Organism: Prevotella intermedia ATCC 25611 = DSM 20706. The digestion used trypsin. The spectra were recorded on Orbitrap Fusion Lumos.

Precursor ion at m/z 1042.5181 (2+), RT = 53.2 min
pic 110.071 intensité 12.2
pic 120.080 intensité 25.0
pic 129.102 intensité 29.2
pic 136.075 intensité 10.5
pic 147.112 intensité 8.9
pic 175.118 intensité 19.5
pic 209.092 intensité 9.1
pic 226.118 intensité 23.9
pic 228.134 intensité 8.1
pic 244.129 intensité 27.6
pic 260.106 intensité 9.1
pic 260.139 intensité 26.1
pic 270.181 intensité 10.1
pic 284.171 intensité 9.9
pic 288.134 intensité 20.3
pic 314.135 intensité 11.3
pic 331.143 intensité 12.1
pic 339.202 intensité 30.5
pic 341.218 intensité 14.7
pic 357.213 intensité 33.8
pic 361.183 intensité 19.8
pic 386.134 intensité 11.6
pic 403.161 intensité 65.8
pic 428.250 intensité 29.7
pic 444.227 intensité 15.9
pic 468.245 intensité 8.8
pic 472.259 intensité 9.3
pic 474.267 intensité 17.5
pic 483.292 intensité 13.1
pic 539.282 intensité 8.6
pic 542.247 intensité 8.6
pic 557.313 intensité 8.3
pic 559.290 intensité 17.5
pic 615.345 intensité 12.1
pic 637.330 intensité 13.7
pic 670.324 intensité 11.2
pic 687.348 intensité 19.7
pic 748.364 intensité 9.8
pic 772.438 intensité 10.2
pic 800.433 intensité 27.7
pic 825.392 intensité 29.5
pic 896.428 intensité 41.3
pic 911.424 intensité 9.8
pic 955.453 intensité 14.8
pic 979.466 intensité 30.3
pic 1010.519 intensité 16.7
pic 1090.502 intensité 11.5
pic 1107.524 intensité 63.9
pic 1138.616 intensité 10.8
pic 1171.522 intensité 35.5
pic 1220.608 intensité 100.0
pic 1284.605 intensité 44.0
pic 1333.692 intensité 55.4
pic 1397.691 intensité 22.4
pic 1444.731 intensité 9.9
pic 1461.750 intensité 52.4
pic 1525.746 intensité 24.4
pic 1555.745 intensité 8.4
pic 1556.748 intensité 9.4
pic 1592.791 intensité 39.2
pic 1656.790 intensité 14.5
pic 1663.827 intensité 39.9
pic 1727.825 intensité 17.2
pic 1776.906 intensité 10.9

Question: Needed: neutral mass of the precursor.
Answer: The m/z less the proton mass (1.00728), all multiplied by 2, is 2083.022 Da.

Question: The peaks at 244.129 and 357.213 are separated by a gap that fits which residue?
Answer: Observed 113.084, residue mass 113.084, matched to leucine or isoleucine (L/I).

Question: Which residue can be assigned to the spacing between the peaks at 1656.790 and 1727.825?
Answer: Subtraction gives 71.035, which matches the residue mass of alanine (A) (71.037).

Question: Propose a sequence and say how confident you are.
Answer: DKLAMQIIQM[Oxidation]AGMYLGER (0.99)

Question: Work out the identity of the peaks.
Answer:
  136.075 immonium Y
  175.118 y1
  226.118 b2-18
  244.129 b2
  260.106 internal-MQ
  331.143 internal-AMQ
  339.202 b3-18
  357.213 b3
  361.183 y3
  428.250 b4
  444.227 internal-LAMQ
  474.267 y4
  483.292 internal-QIIQ
  559.290 b5
  637.330 y5
  670.324 b6-17
  687.348 b6
  772.438 a7
  800.433 b7
  825.392 y7
  896.428 y8
  979.466 y9-64
  1010.519 precursor-64^2
  1107.524 y10-64
  1171.522 y10
  1220.608 y11-64
  1284.605 y11
  1333.692 y12-64
  1397.691 y12
  1461.750 y13-64
  1525.746 y13
  1592.791 y14-64
  1656.790 y14
  1663.827 y15-64
  1727.825 y15
  1776.906 y16-64

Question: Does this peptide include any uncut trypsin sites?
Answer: Yes: after K2 (1 in all).

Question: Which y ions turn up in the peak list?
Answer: y1, y3, y4, y5, y7, y8, y10, y11, y12, y13, y14 and y15.

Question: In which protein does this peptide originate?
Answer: DUF4840 domain-containing protein (CLI71_02015, A0A2A6EIA7), residues 166 to 183; the same sequence is also encoded elsewhere (other genes: 7).